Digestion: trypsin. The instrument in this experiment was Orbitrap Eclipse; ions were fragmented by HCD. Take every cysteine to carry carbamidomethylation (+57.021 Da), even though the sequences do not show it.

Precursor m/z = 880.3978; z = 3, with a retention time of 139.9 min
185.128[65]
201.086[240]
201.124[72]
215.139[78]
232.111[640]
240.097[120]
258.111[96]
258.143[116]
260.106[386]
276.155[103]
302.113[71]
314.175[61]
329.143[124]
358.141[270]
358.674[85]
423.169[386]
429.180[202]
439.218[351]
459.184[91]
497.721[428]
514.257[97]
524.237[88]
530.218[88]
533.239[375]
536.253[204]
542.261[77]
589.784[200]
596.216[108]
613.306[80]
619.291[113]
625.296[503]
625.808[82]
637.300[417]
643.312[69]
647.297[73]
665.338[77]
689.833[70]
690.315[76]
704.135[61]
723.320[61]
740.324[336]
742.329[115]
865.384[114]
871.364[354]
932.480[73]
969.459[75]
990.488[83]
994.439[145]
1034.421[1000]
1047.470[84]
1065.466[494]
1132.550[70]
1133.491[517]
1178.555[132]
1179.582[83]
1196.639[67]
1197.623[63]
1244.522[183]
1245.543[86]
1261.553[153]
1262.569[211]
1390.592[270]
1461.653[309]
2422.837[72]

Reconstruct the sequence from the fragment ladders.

Neutral mass 2638.172 Da (precursor m/z 880.3978, 3+).

y-ion series, C-terminus onward, starting at 19.018 (water plus a proton):
y2 276.155: +257.137 = a gap that could be E + K, or R + T
y3 439.218: +163.063 = Y
y4 625.296: +186.078 = W
y5 740.324: +115.028 = D
y6 871.364: +131.040 = M
y7 1034.421: +163.057 = Y
y8 1133.491: +99.070 = V
y9 1261.553: +128.062 = Q
y10 1390.592: +129.039 = E
From the final y ion to the whole peptide (MH+): 1248.59 = a gap that this step does not resolve

b ions in order from the N-terminus, measured from a proton (1.007):
b2 260.106: +259.099 = a gap that could be C(+57.02) + V, or M + Q
b3 423.169: +163.063 = Y
b4 536.253: +113.084 = L/I
b5 637.300: +101.047 = T
b? 994.439: +357.139 = a gap that this step does not resolve
b? 1065.466: +71.027 = A
b? 1178.555: +113.089 = L/I

b 1178.555 plus y 1390.592 differs from the neutral mass plus two protons by 71.04 = A

Sequence with mass gaps: {259.099}YLT{357.139}ALAEQVYMDWY{257.137}. L is written for L/I.

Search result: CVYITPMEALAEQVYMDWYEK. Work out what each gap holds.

C[Carbamidomethyl]V weighs 259.099, for the gap of 259.099.
PME weighs 357.136, for the gap of 357.139.
EK weighs 257.138, for the gap of 257.137.
Its calculated mass is 2638.179 Da, and the precursor gives 2638.172.

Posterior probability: 99%
Fragment ions: 185.128 -> int. AL | 201.086 -> int. EA | 215.139 -> int. IT | 232.111 -> a2 | 258.143 -> y2-H2O | 260.106 -> b2 | 276.155 -> y2 | 302.113 -> int. DW | 329.143 -> int. AEQ | 358.141 -> int. PME | 423.169 -> b3 | 429.180 -> int. PMEA | 439.218 -> y3 | 536.253 -> b4 | 542.261 -> int. PMEAL | 596.216 -> int. YMDW | 619.291 -> b5-H2O | 625.296 -> y4 | 637.300 -> b5 | 740.324 -> y5 | 871.364 -> y6 | 994.439 -> b8 | 1034.421 -> y7 | 1047.470 -> b9-H2O | 1065.466 -> b9 | 1133.491 -> y8 | 1178.555 -> b10 | 1244.522 -> y9-NH3 | 1261.553 -> y9 | 1390.592 -> y10